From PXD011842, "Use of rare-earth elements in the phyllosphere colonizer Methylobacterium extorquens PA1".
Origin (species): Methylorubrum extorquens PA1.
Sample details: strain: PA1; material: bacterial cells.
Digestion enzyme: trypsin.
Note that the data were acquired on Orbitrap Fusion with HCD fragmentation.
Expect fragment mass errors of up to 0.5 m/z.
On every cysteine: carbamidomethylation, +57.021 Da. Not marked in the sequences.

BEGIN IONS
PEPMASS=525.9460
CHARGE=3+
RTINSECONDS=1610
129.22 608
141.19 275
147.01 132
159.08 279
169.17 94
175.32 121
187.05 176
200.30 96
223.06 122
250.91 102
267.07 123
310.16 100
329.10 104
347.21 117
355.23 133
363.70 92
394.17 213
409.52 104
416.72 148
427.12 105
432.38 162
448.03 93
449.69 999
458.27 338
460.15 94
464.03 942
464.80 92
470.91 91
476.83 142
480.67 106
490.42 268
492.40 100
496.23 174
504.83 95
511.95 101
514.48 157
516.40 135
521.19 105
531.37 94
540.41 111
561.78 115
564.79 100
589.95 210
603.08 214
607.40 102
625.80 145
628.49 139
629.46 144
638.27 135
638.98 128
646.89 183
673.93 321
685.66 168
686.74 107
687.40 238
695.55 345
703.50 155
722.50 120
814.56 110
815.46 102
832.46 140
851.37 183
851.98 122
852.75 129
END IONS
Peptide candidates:
* GEPAVK[Carbamyl]HEGPVTGVR	medium, 80%
* none of these	very low, 20%
Labelled peaks: 169.17 b2-H2O; 175.32 y1; 355.23 b4; 432.38 y4; 464.03 y13+++; 514.48 y5-NH3 or b10-H2O++; 531.37 y5; 628.49 y6; 685.66 y7; 695.55 y13++; 814.56 y8